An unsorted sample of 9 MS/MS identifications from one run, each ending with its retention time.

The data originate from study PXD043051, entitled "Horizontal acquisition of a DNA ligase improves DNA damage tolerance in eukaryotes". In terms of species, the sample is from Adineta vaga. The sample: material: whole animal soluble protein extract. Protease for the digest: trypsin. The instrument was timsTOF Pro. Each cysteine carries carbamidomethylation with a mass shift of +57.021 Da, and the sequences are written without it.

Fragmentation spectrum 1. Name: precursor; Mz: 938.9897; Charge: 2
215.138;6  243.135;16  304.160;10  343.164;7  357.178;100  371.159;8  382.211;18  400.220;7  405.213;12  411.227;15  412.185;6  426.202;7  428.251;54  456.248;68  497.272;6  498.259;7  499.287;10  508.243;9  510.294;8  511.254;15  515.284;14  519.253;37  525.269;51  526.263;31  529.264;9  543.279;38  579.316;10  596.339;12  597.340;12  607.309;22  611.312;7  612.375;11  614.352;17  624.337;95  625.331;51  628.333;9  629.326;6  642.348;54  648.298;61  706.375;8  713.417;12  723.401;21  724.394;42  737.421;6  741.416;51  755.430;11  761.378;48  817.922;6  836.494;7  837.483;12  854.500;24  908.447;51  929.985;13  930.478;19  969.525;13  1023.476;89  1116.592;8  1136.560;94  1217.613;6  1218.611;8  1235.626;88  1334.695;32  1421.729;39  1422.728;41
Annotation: a2 (215.14); b2 (243.14); y2 (304.16); internal ENV (343.16); b3 (357.18); internal NVSV (400.22); y3 (405.21); a4 (428.25); b4 (456.25); a5 (515.28); y4 (519.25); b5-H2O (525.27); b5 (543.28); a6 (614.35); b6-H2O (624.34); b6 (642.35); y5 (648.30); a7 (713.42); b7-H2O (723.40); b7-NH3 (724.39); b7 (741.42); y6 (761.38); y14(2+) (817.92); b8-H2O (836.49); b8-NH3 (837.48); b8 (854.50); y7 (908.45); precursor-H2O(2+) (929.99); precursor-NH3(2+) (930.48); b9 (969.53); y8 (1023.48); b10 (1116.59); y9 (1136.56); y10-H2O (1217.61); y10-NH3 (1218.61); y10 (1235.63); y11 (1334.70); y12 (1421.73); y12 iso1 (1422.73)
Call: LENVSVVLDFLENTER [confident, 99%]
tR = 93.7 min

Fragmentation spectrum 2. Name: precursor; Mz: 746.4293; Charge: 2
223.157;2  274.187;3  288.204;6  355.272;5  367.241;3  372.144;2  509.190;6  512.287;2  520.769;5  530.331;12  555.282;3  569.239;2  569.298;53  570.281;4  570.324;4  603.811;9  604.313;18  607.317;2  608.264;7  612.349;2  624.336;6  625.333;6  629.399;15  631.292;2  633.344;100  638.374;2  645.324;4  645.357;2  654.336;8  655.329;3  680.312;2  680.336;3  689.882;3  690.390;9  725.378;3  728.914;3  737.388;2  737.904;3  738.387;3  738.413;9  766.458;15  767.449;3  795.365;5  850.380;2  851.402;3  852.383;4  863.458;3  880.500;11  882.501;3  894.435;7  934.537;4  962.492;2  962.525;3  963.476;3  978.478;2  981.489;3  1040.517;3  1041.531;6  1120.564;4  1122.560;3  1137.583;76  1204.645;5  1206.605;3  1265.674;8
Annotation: y2 (288.20); b3 (355.27); internal PCNH (509.19); y8(2+) (520.77); y4 (530.33); y9(2+) (569.30); internal PCNHV (608.26); b5 (612.35); y10-H2O(2+) (624.34); y5 (629.40); y10(2+) (633.34); y11(2+) (689.88); y6 (766.46); b7 (863.46); y7 (880.50); a8 (934.54); b8 (962.53); y9-NH3 (1120.56); y9 (1137.58); b10 (1204.65); y10 (1265.67)
Call: IIKPCNHVLEIR [confident, 99%]
Likely interfering peptide: LATPSKVDYNEVR/2 at m/z 746.40, with y2 (274.19); y5 (680.34); y6 (795.37); y7 (894.44); y10 (1206.61)
tR = 29.2 min

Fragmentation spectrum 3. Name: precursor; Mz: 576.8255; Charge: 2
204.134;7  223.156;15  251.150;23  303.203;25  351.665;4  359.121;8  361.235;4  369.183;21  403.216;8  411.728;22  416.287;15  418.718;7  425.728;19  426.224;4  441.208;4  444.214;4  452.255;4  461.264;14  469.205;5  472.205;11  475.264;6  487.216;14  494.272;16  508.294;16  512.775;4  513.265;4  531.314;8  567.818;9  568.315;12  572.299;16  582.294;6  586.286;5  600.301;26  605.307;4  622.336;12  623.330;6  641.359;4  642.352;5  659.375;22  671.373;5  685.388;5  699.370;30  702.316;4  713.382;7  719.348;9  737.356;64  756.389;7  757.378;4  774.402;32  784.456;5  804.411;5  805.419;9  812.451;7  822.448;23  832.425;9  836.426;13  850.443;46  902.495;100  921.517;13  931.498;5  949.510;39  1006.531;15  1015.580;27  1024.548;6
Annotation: y2 (204.13); a2 (223.16); b2 (251.15); y3 (303.20); internal DQD (359.12); b3-H2O (361.24); b6(2+) (369.18); y4 (416.29); b7(2+) (425.73); internal DQDI (472.21); b8(2+) (475.26); internal KDQD (487.22); b4 (494.27); y9(2+) (508.29); y5 (531.31); precursor-H2O(2+) (567.82); precursor-NH3(2+) (568.32); b5-NH3 (605.31); b5 (622.34); y6-H2O (641.36); y6-NH3 (642.35); y6 (659.38); b6-H2O (719.35); b6 (737.36); y7-H2O (756.39); y7-NH3 (757.38); y7 (774.40); a7 (822.45); b7-H2O (832.43); b7 (850.44); y8 (902.50); a8 (921.52); b8-H2O (931.50); b8 (949.51); b9 (1006.53); y9 (1015.58)
Call: HLKDQDIVGK [confident, 99%]
tR = 7.5 min

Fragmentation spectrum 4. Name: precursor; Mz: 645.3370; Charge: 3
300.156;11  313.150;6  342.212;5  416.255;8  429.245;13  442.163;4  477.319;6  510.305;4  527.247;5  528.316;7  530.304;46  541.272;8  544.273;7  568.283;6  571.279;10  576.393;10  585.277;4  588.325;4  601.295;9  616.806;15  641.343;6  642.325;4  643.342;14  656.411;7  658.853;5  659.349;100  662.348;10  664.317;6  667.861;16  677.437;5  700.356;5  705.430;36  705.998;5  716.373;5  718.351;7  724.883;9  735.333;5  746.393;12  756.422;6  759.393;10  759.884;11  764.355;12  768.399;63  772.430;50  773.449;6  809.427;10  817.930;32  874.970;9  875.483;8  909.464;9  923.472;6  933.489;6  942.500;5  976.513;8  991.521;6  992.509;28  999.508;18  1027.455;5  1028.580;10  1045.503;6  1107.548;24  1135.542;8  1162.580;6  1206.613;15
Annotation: b3 (300.16); internal NKV (342.21); y3 (416.26); internal VSNK (429.25); y4 (530.30); y5-H2O (641.34); y5-NH3 (642.33); y11-H2O(2+) (658.85); y5 (659.35); y11(2+) (667.86); y12-NH3(2+) (716.37); y12(2+) (724.88); y13-H2O(2+) (759.39); b14(2+) (759.88); y13(2+) (768.40); y6 (772.43); y14-NH3(2+) (809.43); y14(2+) (817.93); y16-NH3(2+) (923.47); b9 (942.50); y8 (992.51); b10 (999.51); y9 (1107.55); b11 (1162.58); y10 (1206.61)
Call: ADLVSNKVDGYLENQLR [confident, 99%]
tR = 59.0 min

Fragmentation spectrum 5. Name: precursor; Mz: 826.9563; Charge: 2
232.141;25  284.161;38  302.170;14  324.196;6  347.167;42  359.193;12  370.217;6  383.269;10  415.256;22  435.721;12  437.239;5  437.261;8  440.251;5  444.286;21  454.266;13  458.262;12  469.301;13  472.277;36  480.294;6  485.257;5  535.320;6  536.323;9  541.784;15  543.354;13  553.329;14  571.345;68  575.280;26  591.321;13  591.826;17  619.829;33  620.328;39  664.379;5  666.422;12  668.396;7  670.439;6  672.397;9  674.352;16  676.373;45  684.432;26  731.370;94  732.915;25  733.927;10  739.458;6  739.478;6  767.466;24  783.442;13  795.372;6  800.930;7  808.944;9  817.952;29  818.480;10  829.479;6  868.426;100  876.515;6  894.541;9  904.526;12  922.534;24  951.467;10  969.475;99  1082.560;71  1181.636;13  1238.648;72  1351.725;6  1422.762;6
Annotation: y2 (232.14); b3-H2O (284.16); b3 (302.17); y3 (347.17); internal LLGV (383.27); b4 (415.26); a5 (444.29); b5-H2O (454.27); b5 (472.28); y10(2+) (541.78); a6 (543.35); b6-H2O (553.33); b6 (571.35); y5 (575.28); y11(2+) (591.32); y11(2+) iso1 (591.83); y12(2+) (619.83); y12(2+) iso1 (620.33); b7-H2O (666.42); y6 (674.35); y13(2+) (676.37); b7 (684.43); y7 (731.37); y14(2+) (732.92); b8-H2O (767.47); y15(2+) (783.44); precursor-H2O(2+) (817.95); y8 (868.43); a9 (894.54); b9-H2O (904.53); b9 (922.53); y9-H2O (951.47); y9 (969.48); y10 (1082.56); y11 (1181.64); y12 (1238.65); y13 (1351.73)
Call: STLLGVLTHGVLDDGR [confident, 99%]
tR = 79.3 min

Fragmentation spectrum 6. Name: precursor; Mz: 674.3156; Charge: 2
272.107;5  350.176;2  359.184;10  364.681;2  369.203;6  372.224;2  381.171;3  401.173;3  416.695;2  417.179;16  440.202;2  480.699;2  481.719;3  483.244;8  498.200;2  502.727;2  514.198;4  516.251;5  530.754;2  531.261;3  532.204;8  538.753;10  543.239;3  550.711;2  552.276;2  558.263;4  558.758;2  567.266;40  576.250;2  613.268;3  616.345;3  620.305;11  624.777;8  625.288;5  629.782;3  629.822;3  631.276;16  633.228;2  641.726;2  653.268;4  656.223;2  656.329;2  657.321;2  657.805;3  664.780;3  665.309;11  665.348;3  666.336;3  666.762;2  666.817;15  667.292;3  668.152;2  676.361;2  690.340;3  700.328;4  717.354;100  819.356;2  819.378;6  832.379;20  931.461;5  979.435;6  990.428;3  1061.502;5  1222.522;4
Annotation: y6(2+) (359.18); y3 (369.20); y7(2+) (416.70); internal DGPF (417.18); y8-NH3(2+) (481.72); y4 (483.24); b5 (516.25); y9(2+) (538.75); y10-H2O(2+) (558.26); y10-NH3(2+) (558.76); y10(2+) (567.27); b6-H2O (613.27); y5 (620.31); y11(2+) (624.78); b6 (631.28); precursor-H2O(2+) (665.31); y6-NH3 (700.33); y6 (717.35); y7 (832.38); b9 (979.44)
Call: VDGPFDPHNGHR [confident, 99%]
tR = 12.7 min

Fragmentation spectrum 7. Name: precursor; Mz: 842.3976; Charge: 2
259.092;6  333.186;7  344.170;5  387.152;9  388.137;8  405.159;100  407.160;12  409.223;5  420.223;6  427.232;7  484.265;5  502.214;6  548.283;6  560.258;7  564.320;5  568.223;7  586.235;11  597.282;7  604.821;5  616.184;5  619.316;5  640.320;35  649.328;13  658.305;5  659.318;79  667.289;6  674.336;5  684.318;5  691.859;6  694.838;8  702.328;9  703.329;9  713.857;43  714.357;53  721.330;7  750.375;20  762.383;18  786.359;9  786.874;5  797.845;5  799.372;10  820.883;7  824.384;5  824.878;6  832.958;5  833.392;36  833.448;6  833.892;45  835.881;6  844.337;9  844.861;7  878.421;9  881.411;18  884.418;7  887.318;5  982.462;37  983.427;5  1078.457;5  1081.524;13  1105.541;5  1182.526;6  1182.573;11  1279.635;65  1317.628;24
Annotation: y3 (333.19); b3-H2O (387.15); b3 (405.16); y4 (420.22); b4 (502.21); y5 (548.28); y12(2+) (640.32); y6 (649.33); a6 (674.34); b6-H2O (684.32); b6 (702.33); y13(2+) (713.86); y13(2+) iso1 (714.36); y14(2+) (762.38); precursor-H2O(2+) (833.39); precursor-NH3(2+) (833.89); y9 (982.46); y10 (1081.52); y11 (1182.57); y12 (1279.64)
Call: CPFPTVSM(ox)VTQSTGR [confident, 99%]
tR = 48.0 min

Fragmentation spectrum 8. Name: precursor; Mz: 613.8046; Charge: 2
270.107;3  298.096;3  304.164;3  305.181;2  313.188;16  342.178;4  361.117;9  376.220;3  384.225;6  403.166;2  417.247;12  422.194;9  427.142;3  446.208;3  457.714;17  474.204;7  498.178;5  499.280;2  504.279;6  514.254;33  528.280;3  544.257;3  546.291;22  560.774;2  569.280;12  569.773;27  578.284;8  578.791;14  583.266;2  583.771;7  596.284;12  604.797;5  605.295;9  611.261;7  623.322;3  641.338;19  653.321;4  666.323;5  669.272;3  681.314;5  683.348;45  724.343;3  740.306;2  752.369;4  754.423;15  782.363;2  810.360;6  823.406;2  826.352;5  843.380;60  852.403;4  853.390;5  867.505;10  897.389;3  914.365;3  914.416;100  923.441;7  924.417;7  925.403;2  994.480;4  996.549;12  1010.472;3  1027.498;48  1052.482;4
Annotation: internal CH (298.10); y2 (304.16); b3 (313.19); y5(2+) (342.18); b4 (384.23); y3 (417.25); y6(2+) (422.19); internal CHE (427.14); y7(2+) (457.71); internal ACHE (498.18); y8(2+) (514.25); y4-H2O (528.28); b5 (544.26); y4 (546.29); y9-H2O(2+) (569.28); y9-NH3(2+) (569.77); y9(2+) (578.28); precursor-H2O(2+) (604.80); a6 (653.32); y5-NH3 (666.32); b6 (681.31); y5 (683.35); a7 (782.36); b7 (810.36); y6-NH3 (826.35); y6 (843.38); y7-NH3 (897.39); y7 (914.42); b8 (923.44); y8-NH3 (1010.47); y8 (1027.50); b9 (1052.48)
Call: AQIACHEIER [confident, 99%]
tR = 12.2 min

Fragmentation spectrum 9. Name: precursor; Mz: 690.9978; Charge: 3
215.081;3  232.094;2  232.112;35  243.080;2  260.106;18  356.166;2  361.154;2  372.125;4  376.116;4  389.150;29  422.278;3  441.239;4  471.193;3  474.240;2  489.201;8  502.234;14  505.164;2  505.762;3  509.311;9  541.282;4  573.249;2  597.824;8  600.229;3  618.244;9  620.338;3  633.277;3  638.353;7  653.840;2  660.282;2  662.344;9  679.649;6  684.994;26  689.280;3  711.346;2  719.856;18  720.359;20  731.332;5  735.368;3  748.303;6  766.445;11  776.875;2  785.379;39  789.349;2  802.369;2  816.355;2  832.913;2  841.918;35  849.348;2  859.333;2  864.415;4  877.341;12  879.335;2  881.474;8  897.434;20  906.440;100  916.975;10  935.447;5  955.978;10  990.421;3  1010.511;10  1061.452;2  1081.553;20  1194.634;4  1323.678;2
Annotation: a2 (232.11); b2 (260.11); a3 (361.15); internal MDE (376.12); b3 (389.15); y3 (422.28); y7(2+) (441.24); a4 (474.24); internal ELMD (489.20); b4 (502.23); y8(2+) (505.76); y4 (509.31); y9(2+) (541.28); y10(2+) (597.82); y5-H2O (620.34); b5 (633.28); y5 (638.35); y11-NH3(2+) (653.84); y11(2+) (662.34); precursor-H2O(3+) (684.99); y12-NH3(2+) (711.35); y12(2+) (719.86); y12(2+) iso1 (720.36); b6 (748.30); y6 (766.45); y13-NH3(2+) (776.88); y13(2+) (785.38); b14-H2O(2+) (816.36); y14-H2O(2+) (832.91); y14(2+) (841.92); a7 (849.35); b7-H2O (859.33); b7 (877.34); y7 (881.47); y15-H2O(2+) (897.43); y15(2+) (906.44); y16(2+) (955.98); b8 (990.42); y8 (1010.51); b9 (1061.45); y9 (1081.55); y10 (1194.63); y11 (1323.68)
Call: CVELMDEIAEDKESFKK [confident, 99%]
tR = 48.9 min